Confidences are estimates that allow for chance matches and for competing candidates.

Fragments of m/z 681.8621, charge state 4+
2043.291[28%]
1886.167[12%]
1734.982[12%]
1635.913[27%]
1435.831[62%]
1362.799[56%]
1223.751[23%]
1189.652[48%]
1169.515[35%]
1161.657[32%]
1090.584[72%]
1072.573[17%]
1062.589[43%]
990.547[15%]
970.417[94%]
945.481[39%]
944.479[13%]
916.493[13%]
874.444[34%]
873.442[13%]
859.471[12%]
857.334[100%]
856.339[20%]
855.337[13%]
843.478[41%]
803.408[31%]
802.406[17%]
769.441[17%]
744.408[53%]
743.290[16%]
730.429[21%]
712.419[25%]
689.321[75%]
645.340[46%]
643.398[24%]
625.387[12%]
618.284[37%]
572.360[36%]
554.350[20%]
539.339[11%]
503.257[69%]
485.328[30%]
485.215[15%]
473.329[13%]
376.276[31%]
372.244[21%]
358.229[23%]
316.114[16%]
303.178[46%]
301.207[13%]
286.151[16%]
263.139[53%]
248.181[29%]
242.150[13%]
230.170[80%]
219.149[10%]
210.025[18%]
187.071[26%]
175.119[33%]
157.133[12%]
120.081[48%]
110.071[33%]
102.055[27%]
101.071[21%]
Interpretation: [TMT6plex]-AALSASEGEEVPQDK[TMT6plex]APSHVPF [90%]
Molecular formula: C115[13C]8H192N28[15N]2O39 | Calculated monoisotopic mass: 2723.4172 Da | Share of listed intensity explained: 24% | Bond coverage: 9 of 21 | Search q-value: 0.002 | From protein: Apoptosis-inducing factor 1, mitochondrial (AIFM1, O95831) | Residues: 113-134 | Measured neutral mass: 2723.419 Da | Specificity: one end was not made by the enzyme
Interpreted peaks:
263.139 → y2
301.207 → b1
372.244 → b2
485.328 → b3
572.360 → b4
643.398 → b5
730.429 → b6
859.471 → b7
916.493 → b8
554.350 → b4-H2O
625.387 → b5-H2O
712.419 → b6-H2O
101.071 → imm(Q)
102.055 → imm(E)
110.071 → imm(H)
120.081 → imm(F)
230.170 → cleaved tag

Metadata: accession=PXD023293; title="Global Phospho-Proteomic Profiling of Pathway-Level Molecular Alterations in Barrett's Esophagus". The sample under study is from Homo sapiens. Experimental condition: material: esophageal biopsy; multiplexed: Barrett's esophagus, paired adjacent normal and non-Barrett's control biopsies. Digestion: trypsin. For these measurements the instrument was Q Exactive HF-X. Note that fragments of known charge are reported as if singly charged.